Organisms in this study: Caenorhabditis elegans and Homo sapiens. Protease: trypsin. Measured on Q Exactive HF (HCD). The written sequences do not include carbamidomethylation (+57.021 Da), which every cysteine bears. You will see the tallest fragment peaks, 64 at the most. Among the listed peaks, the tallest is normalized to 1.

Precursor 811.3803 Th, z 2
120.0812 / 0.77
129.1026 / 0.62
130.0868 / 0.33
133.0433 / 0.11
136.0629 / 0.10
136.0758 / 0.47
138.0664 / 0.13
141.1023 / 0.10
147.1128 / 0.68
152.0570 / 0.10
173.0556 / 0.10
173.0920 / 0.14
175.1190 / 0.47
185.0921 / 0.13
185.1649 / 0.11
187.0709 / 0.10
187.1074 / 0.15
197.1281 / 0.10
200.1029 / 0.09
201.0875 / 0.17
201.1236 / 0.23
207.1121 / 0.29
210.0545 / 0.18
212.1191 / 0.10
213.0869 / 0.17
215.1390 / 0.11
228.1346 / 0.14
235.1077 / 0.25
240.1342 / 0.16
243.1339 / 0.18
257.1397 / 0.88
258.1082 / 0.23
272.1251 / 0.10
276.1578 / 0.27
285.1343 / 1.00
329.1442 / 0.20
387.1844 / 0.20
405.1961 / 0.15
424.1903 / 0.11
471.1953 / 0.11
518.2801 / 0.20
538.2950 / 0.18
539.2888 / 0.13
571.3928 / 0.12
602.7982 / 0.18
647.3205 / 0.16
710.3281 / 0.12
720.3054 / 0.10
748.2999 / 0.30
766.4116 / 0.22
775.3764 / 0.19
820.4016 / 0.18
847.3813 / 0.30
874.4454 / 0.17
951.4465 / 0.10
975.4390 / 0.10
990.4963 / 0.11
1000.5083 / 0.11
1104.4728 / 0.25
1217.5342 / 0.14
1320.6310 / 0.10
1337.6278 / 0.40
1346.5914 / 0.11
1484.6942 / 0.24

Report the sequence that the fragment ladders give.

At charge 2+, a precursor m/z of 811.3803 gives a neutral mass of 1620.746 Da.

y ladder (C-terminus first), start = water + proton (19.018):
y1 147.1128: +128.0950 = K
y2 276.1578: +129.0450 = E
y3 405.1961: +129.0383 = E
y4 518.2801: +113.0840 = L/I
y5 647.3205: +129.0404 = E
y6 775.3764: +128.0559 = Q
y7 874.4454: +99.0690 = V
y? 1337.6278: +463.1824 = a gap, left open
y? 1484.6942: +147.0664 = F
End of the y ladder to MH+: 137.06 = H

Beginning at a proton (1.007), read the b ions from the N-terminus:
b2 285.1343: +284.1270 = tentatively F + H, order unknown
b? 471.1953: +186.0610 = tentatively W, or A + D, or E + G, order unknown
b? 748.2999: +277.1046 = tentatively N + Y, order unknown
b? 847.3813: +99.0814 = V
b? 975.4390: +128.0577 = Q
b? 1104.4728: +129.0338 = E
b? 1346.5914: +242.1186 = tentatively E + L/I, or K + N, or N + Q, order unknown
Step from the final b ion to the whole peptide (MH+ - H2O): 257.15 = tentatively E + K, or R + T, order unknown

Reading, N- to C-terminus: HF(186.0610 Da)(277.1046 Da)VQELEEK (unresolved stretches are given as masses). Read L as L or I.

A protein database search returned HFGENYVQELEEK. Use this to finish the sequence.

The gap of 186.0610 is GE, calculated 186.064.
The gap of 277.1046 is NY, calculated 277.106.
Whole peptide: calculated 1620.742 Da, measured 1620.746.

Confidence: near certain, 99%
Annotation:
F immonium	120.08
y1-H2O+	129.10
y1-NH3+	130.09
Y immonium	136.08
y1+	147.11
internal-GE	187.07
internal-EL-CO	215.14
internal-VQ	228.13
internal-EL	243.13
a2+	257.14
internal-QE	258.11
y2+	276.16
b2+	285.13
y3-H2O+	387.18
y3+	405.20
b7++	424.19
b4+	471.20
y4+	518.28
y5+	647.32
a6+	720.31
b6+	748.30
y6+	775.38
b7+	847.38
y7+	874.45
b8+	975.44
b9+	1104.47
y11+	1337.63
b11+	1346.59
y12+	1484.69